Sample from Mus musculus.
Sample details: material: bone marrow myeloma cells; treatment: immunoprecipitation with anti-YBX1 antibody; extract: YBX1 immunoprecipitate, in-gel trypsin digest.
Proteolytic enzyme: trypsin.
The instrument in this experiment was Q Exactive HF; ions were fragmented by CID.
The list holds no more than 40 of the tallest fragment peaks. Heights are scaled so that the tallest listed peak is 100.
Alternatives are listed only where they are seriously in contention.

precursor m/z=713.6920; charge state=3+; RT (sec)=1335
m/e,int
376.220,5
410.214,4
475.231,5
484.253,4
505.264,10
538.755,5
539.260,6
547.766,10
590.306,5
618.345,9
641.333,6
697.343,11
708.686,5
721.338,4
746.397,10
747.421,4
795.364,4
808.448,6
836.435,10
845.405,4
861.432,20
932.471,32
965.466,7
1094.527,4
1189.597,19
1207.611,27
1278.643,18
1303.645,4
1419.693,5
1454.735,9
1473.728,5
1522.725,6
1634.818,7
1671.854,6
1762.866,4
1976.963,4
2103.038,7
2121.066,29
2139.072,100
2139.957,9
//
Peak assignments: 2139.072: parent; 932.471: y8; 1207.611: b10; 861.432: y7; 1189.597: b10-H2O; 1278.643: b11; 697.343: b12 2+; 547.766: b9 2+; 836.435: b7; 505.264: y4; 746.397: y6; 618.345: y5; 1634.818: b14; 808.448: a7; 539.260: b9-NH3 2+; 376.220: y3; 538.755: b9-H2O 2+; 1473.728: y13; 1303.645: y11; 410.214: b7-NH3 2+; 1094.527: b9
Possible identities: {"(+57.02)-QKHSQAVEELADQLEQTK": 0.50, "QKH(+57.02)SQAVEELADQLEQTK": 0.15, "QK(+57.02)HSQAVEELADQLEQTK": 0.05, "something unlisted": 0.30}
Too few site-determining ions to place the modification firmly.
Neutral mass: 2138.054 Da